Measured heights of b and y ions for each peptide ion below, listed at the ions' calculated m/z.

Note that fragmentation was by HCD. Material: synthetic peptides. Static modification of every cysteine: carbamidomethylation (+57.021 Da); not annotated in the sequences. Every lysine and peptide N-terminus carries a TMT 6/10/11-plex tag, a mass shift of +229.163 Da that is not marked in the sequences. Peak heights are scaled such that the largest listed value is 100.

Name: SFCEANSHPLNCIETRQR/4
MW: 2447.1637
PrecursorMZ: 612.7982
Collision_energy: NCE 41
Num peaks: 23
175.119 15 y(1)
280.667 13 y(4)^2+
303.178 6 y(2)
317.202 10 b(1)
464.271 17 b(2)
481.745 3 y(7)^2+
538.767 11 y(8)^2+
560.326 5 y(4)
581.761 2 b(8)^2+
595.309 13 y(9)^2+
624.301 19 b(3)
643.835 100 y(10)^2+
689.369 3 y(5)
712.365 6 y(11)^2+
743.851 2 b(11)^2+
753.344 32 b(4)
755.881 3 y(12)^2+
812.902 3 y(13)^2+
824.381 19 b(5)
848.421 3 y(14)^2+
938.424 15 b(6)
962.484 2 y(7)
1025.456 9 b(7)

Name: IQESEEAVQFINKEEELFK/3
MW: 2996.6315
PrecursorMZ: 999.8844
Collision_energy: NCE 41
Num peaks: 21
343.254 66 b(1)
376.276 52 y(1)
471.313 100 b(2)
523.344 34 y(2)
600.355 32 b(3)
636.428 21 y(3)
687.387 19 b(4)
690.911 7 y(7)^2+
747.932 6 y(8)^2+
765.471 16 y(4)
816.430 34 b(5)
894.513 14 y(5)
945.473 49 b(6)
1016.510 51 b(7)
1023.556 13 y(6)
1091.612 7 y(14)^2+
1115.578 27 b(8)
1117.091 4 b(15)^2+
1181.613 6 b(16)^2+
1243.637 17 b(9)
1390.705 5 b(10)

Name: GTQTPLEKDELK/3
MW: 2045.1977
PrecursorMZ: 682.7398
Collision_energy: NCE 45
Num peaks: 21
287.192 39 b(1)
376.276 73 y(1)
388.239 57 b(2)
489.360 36 y(2)
516.298 100 b(3)
545.847 8 y(5)^2+
610.369 4 y(6)^2+
617.346 73 b(4)
618.402 44 y(3)
657.395 3 b(8)^2+
666.911 4 y(7)^2+
714.398 3 b(5)
714.909 16 b(9)^2+
715.437 25 y(8)^2+
733.429 32 y(4)
779.430 9 b(10)^2+
827.482 16 b(6)
956.525 18 b(7)
1090.687 5 y(5)
1219.730 6 y(6)
1429.867 7 y(8)